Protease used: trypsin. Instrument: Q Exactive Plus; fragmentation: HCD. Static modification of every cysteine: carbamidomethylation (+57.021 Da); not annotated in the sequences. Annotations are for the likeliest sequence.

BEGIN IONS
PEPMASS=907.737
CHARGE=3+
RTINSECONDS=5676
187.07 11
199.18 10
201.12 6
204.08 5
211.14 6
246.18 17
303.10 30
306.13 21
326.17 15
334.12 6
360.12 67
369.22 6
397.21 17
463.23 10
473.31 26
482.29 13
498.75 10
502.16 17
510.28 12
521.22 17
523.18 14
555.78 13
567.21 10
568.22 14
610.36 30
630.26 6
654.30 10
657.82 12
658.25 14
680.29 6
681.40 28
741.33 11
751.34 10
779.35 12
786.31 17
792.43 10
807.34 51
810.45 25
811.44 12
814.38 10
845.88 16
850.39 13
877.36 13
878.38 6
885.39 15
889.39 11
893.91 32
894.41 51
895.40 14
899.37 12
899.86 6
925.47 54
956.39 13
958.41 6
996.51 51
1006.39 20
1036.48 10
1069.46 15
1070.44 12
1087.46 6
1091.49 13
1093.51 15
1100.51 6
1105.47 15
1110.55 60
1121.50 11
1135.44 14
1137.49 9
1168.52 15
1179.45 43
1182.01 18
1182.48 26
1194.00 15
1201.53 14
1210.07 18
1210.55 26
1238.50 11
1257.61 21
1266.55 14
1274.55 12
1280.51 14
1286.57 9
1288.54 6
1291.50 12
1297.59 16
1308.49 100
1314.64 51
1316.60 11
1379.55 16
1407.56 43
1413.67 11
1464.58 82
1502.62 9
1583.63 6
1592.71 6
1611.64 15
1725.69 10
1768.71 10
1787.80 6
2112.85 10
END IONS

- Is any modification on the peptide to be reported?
  Yes. On the peptide: acetylation on the N-terminus.

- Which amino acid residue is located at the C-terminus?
  Lysine, i.e. K.

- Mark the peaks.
  b10 1308.49, b12 1464.58, b3 360.12, y10 1110.55, y8 925.47, y12 1314.64, y9 996.51, b6 807.34, b9 1179.45, b11 1407.56, y5 610.36, b2 303.10, y6 681.40, y4 473.31, y7 810.45, y11 1257.61, y21++ 1210.07, y2 246.18, internal PCDE 502.16, y12-NH3 1297.59, b13 1611.64, y10-NH3 1093.51, b4 523.18, y21-NH3++ 1201.53, b16++ 956.39, y10++ 555.78, y19-NH3++ 1091.49, a6 779.35, y12++ 657.82, b21++ 1238.50, internal EG 187.07, y7-H2O 792.43, y8++ 463.23, y9++ 498.75, b14 1725.69

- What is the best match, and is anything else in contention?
  1) [Acetyl]-MEGYQRPCDEVGFNADEAHNIVK - 99%

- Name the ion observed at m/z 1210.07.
  You are looking at y21++ at m/z 1210.07, which corresponds to the last 21 residues (GYQRPCDEVGFNADEAHNIVK), charge 2+.